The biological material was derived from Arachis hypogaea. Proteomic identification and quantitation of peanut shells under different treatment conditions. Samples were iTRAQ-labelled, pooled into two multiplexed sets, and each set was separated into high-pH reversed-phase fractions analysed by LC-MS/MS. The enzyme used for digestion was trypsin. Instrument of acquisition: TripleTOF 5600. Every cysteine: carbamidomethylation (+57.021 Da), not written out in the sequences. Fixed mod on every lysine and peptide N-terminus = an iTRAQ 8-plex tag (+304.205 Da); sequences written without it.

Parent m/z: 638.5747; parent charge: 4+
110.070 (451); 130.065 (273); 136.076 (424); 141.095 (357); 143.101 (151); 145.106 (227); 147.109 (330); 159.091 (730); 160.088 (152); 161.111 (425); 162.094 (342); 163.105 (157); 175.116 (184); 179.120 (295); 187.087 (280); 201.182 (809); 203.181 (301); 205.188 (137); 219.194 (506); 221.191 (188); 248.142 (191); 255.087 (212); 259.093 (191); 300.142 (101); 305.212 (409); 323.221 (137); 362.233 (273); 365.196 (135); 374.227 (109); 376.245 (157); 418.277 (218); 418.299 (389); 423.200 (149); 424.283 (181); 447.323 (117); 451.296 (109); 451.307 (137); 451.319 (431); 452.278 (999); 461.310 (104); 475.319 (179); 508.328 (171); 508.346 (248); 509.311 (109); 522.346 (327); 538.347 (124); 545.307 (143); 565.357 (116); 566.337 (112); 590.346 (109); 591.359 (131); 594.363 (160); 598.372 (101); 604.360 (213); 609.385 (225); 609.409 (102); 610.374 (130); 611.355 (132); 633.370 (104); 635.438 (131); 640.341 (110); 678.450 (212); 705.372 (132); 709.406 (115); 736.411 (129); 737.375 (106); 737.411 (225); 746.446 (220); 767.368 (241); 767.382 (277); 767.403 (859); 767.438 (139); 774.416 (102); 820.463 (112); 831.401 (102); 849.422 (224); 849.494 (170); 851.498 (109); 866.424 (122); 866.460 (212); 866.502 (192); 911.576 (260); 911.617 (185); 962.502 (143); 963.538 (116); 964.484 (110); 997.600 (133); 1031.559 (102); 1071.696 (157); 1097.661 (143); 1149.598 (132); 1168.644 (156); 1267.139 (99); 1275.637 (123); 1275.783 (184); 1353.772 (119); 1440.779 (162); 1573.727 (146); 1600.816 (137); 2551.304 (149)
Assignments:
452.278	b1
767.403	b3
159.091	immonium W
110.070	immonium H
451.319	y1
305.212	whole tag
508.346	y2
609.385	y3
746.446	y4
866.460	b4
424.283	a1
1168.644	y8
423.200	internal HGID
610.374	a2
640.341	y9-18^2
1031.559	y7
Putative peptide: FWEVICDEHGIDHTGK
Probability correct: 99%
Monoisotopic mass: 2550.2787 Da; Mass error: -3.5 ppm; Matched intensity: 26%; Bonds covered: 9 of 15; Observed mass: 2550.270 Da; Stretches of unproven order: W2-E3, I5-E8, G10-D12